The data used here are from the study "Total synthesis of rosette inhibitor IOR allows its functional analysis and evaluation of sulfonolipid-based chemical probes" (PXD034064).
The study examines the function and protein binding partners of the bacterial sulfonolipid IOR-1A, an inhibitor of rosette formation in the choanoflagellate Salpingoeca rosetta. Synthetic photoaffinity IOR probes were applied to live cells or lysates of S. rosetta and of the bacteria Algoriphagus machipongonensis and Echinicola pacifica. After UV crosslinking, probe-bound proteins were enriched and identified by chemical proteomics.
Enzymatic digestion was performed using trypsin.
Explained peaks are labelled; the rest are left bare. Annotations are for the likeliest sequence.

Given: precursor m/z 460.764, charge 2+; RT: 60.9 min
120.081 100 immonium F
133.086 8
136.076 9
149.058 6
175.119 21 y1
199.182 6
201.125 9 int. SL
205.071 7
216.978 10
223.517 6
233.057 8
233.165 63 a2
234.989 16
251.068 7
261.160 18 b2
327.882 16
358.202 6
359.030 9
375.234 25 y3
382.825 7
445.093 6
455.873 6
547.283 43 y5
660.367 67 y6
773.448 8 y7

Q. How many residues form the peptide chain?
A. Its length is 8 residues.

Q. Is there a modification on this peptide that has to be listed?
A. Nope.

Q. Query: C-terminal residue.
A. R, arginine.

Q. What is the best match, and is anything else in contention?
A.
1. FLIGDSLR (98%)

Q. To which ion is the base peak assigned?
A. For m/z 120.081, the assignment is immonium F: the immonium ion of phenylalanine.

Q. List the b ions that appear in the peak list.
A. b2.